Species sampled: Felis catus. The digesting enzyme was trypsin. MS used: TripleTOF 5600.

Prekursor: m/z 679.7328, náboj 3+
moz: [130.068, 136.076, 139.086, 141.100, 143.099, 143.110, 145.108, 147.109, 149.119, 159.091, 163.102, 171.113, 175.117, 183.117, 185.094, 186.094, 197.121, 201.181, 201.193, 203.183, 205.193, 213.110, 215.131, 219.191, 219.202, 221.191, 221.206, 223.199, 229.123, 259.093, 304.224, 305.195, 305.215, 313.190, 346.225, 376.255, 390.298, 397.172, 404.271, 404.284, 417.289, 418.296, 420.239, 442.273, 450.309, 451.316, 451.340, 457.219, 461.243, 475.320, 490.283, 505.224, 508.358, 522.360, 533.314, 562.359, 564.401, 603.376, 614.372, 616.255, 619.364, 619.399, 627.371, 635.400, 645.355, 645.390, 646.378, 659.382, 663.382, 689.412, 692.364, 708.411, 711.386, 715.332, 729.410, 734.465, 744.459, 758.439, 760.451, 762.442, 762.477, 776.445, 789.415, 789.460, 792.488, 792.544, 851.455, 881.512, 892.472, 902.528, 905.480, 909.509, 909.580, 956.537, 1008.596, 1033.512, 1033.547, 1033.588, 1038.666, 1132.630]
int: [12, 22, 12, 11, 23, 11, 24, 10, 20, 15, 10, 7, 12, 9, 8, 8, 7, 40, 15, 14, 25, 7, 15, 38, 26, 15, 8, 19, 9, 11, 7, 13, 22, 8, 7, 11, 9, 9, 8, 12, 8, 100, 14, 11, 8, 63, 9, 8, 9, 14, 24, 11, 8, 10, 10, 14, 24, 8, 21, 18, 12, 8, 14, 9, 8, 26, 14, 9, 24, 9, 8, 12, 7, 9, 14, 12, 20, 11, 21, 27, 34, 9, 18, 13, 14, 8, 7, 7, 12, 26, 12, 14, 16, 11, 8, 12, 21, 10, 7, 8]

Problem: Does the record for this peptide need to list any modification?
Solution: Yes. Present: an iTRAQ 8-plex tag on the N-terminus and an iTRAQ 8-plex tag on K13.

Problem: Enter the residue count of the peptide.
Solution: It has 13 residues.

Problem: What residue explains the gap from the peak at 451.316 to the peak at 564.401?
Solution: The gap amounts to 113.085; the matching residue is leucine or isoleucine (L/I) at residue mass 113.084.

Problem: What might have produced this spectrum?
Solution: [+304.2054]-LPSSSEQVILDLK[+304.2054]
Confidence: very high
Other candidates: none found

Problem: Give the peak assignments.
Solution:
418.296  b1
451.316  y1
564.401  y2
305.215  intact tag
1033.547  b7
905.480  b6
758.439  b5-H2O
689.412  b4
776.445  b5
390.298  a1

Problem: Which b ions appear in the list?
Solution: b1, b4, b5, b6 and b7.

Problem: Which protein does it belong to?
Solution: MTSS I-BAR domain containing 1 (MTSS1, A0ABI7YQY8), residues 333 to 345.

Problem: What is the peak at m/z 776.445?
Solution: Assignment for m/z 776.445: b5, i.e. the first 5 residues (LPSSS), charge 1+.

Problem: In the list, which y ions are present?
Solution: y1 and y2.